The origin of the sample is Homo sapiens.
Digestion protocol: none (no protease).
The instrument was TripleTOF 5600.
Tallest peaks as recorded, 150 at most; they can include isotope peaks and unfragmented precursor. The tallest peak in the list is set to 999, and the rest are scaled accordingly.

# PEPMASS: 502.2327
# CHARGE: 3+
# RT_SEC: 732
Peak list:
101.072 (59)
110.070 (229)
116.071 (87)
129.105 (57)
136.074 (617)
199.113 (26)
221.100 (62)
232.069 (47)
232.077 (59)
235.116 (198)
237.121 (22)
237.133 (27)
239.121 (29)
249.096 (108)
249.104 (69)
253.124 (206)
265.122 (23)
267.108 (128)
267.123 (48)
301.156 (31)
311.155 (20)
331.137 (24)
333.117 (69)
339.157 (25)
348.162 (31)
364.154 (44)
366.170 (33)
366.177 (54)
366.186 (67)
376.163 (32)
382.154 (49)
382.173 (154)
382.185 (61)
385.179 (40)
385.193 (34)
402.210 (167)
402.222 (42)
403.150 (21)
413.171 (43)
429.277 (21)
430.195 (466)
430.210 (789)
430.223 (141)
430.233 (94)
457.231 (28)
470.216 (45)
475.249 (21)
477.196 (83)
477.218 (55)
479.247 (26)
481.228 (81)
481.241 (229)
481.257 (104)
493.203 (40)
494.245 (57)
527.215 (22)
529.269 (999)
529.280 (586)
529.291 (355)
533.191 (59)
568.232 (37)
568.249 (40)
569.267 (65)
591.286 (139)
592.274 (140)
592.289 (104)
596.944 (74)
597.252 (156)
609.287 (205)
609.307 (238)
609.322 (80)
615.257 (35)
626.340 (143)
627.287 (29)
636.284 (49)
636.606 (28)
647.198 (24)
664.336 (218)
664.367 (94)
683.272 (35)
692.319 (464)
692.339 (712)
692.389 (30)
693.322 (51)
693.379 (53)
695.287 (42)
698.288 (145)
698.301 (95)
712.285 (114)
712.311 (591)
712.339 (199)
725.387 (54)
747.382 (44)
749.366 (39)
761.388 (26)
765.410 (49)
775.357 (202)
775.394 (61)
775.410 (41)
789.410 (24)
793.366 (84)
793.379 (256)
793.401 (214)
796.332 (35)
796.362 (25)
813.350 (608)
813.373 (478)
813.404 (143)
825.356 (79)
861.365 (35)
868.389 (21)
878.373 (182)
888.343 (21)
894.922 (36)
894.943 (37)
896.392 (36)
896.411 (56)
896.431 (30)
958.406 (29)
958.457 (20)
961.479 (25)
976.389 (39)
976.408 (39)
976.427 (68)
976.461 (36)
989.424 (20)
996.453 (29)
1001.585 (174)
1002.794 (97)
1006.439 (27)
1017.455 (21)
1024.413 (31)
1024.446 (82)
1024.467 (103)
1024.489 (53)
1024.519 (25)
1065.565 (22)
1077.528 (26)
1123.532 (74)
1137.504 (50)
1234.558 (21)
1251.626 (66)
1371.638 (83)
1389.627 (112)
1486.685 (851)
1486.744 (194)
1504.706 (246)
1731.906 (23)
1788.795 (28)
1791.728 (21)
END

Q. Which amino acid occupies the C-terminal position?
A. P (proline).

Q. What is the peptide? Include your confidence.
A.
1. RSGEVYTCQVEHP (secure, 99%)

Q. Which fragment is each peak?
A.
ion	m/z
y1	116.07
y2	253.12
y3	382.17
y4	481.24
y5	609.31
y6	712.31
y7	813.35
y8	976.43
b3	301.16
b4	430.21
b5	529.27
b6	692.34
b7	793.38
b8	896.39
b9	1024.45
b10	1123.53
b12	1389.63
b12^2	695.29
y2-H2O	235.12
y3-H2O	364.15
y5-H2O	591.29
y5-NH3	592.27
y7-NH3	796.33
y8-H2O	958.41
b4-NH3	413.17
b7-H2O	775.36
b8-H2O	878.37
b9-H2O	1006.44
b11-H2O	1234.56
b12-H2O	1371.64
a4	402.21
a6	664.34
a8	868.39
a9	996.45
prec	1504.71
int(CQ)	232.08
int(YT-CO)	237.12
int(EH-H2O)	249.10
int(YT)	265.12
int(EH)	267.11
int(VEH-H2O)	348.16
int(VEH)	366.18
imm(Q)	101.07
imm(H)	110.07
imm(Y)	136.07
y5-H2O+i	592.29